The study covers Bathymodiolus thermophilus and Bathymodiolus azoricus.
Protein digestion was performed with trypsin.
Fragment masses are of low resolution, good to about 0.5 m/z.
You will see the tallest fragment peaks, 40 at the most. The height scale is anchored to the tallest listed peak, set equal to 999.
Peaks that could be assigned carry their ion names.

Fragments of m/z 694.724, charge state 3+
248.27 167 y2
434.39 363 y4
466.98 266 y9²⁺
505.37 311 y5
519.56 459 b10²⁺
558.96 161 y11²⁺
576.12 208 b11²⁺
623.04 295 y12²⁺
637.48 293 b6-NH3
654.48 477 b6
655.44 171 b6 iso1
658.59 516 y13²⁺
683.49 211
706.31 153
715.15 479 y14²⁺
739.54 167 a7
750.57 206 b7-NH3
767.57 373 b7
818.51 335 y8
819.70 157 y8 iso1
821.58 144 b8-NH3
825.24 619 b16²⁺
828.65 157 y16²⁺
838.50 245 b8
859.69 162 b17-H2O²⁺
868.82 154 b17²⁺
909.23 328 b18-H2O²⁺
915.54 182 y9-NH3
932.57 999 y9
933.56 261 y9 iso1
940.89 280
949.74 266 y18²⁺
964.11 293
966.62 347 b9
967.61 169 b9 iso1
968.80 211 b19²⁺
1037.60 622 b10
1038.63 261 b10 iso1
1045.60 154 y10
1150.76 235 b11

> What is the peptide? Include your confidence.
LAELNILAQALNQGQASVTK
Est. probability: 99%

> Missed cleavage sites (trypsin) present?
Count: 0.

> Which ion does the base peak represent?
The signal at m/z 932.57 corresponds to y9, namely the last 9 residues (NQGQASVTK), charge 1+.